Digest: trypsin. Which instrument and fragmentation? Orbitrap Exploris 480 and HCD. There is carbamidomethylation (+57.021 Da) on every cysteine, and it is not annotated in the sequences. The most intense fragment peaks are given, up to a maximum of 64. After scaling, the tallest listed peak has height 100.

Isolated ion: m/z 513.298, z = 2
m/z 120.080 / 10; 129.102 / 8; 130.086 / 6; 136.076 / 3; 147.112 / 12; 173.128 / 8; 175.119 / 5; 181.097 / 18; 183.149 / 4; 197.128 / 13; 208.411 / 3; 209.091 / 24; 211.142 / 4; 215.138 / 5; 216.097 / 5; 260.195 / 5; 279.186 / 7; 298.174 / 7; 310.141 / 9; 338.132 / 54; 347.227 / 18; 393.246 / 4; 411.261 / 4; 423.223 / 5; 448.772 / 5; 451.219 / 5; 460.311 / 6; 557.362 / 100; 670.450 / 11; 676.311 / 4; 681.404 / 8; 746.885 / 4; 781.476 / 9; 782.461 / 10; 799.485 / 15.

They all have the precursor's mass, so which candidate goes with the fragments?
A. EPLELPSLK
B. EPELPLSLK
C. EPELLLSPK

B, that is, EPELPLSLK. Number of matched b and y ions: 7 for A, 9 for B and 6 for C.

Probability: 99%
Peak assignments: 557.362 y5 | 338.132 b3-H2O | 209.091 b2-H2O | 347.227 y3 | 799.485 y7 | 147.112 y1 | 670.450 y6 | 782.461 y7-NH3 | 781.476 y7-H2O | 129.102 y1-H2O | 279.186 y5++ | 298.174 internal PLS | 130.086 y1-NH3 | 460.311 y4 | 260.195 y2 | 451.219 b4-H2O | 448.772 y8++ | 411.261 internal LPLS | 211.142 internal LP | 183.149 internal LP-CO